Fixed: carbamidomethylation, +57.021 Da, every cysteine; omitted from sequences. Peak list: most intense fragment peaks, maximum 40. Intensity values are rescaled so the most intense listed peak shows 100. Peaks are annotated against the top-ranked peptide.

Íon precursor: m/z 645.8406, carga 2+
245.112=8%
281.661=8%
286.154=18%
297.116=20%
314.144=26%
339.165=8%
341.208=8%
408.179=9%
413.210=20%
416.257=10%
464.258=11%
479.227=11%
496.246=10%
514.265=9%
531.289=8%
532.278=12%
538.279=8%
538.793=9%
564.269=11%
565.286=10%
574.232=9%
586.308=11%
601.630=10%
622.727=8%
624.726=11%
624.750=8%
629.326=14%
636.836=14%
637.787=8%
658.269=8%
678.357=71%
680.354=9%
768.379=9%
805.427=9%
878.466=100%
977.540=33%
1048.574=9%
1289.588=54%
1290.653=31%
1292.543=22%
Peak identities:
* 286.15 = y3-NH3
* 297.12 = b4-NH3
* 314.14 = b4
* 413.21 = b5
* 416.26 = y4
* 496.25 = b6-H2O
* 514.27 = b6
* 531.29 = y5
* 636.84 = precursor-H2O²⁺
* 678.36 = y6
* 878.47 = y8
* 977.54 = y9
* 1048.57 = y10
First choice: GNAAVTVFDIAGR (99%)
Elemental formula: C56H91N17O18
Cleavages seen: 7 of 12
Protein match: YD repeat protein (Amuc_0735, B2UQ36)
Location: 1157-1169
Organism: Akkermansia muciniphila
Order taken from the database: G1-A3, I10-R13

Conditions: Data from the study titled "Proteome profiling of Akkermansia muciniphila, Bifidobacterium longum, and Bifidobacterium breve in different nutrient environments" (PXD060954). The sample material stems from Akkermansia muciniphila ATCC BAA-835. The sample: strain: ATCC BAA-835; treatment: monoculture; medium: BHI base medium; material: cell pellet; time: 24 h. Peptides were generated by digestion with trypsin. MS instrument: timsTOF Pro.